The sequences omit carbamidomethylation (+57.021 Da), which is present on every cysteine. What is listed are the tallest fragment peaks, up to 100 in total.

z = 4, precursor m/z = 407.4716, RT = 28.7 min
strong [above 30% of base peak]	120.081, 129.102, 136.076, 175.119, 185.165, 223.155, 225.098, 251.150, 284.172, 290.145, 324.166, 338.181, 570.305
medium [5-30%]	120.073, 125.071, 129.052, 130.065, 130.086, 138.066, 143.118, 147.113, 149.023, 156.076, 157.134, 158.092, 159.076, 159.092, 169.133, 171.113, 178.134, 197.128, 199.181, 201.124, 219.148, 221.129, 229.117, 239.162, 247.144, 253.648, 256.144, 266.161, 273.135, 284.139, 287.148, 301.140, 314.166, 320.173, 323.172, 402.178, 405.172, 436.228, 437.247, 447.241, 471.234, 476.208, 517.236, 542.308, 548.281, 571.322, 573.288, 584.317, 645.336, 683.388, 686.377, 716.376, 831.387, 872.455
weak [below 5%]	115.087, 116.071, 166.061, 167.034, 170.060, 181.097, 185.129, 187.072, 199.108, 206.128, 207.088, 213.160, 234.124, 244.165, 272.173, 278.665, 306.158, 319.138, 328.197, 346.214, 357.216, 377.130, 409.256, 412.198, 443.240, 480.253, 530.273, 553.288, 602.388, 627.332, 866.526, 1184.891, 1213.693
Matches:
#1 ISHVFVIDAPTYHK - 99%
Modifications: none
Calculated monoisotopic mass: 1625.8566 Da
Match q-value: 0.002
Source protein: Phosphate acetyl/butaryl transferase domain-containing protein (LMG27198_11510, A0A9W6GSE2)
Position in protein: 142-155
Peaks accounted for: 147.113 y(1); 284.172 y(2); 447.241 y(3); 548.281 y(4); 645.336 y(5); 323.172 y(5)(2+); 716.376 y(6); 831.387 y(7); 201.124 b(2); 338.181 b(3); 437.247 b(4); 584.317 b(5); 683.388 b(6); 129.102 y(1)-H2O; 130.086 y(1)-NH3; 266.161 y(2)-H2O; 530.273 y(4)-H2O; 627.332 y(5)-H2O; 314.166 y(5)-H2O(2+); 320.173 b(3)-H2O; 409.256 a(4); 306.158 internal SHV-H2O; 324.166 internal SHV; 346.214 internal VFV; 402.178 internal TYH; 471.234 internal SHVF; 120.081 imm F; 136.076 imm Y

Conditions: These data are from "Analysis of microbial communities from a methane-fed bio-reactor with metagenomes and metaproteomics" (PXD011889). Recorded for this sample: organism: bioreactor microbial community (Methylocystis, Pseudoxanthomonas, Meiothermus); treatment: methane with selenate as electron acceptor. The protein sample was treated with trypsin for digestion. The instrument in this experiment was Q Exactive Plus; ions were fragmented by HCD.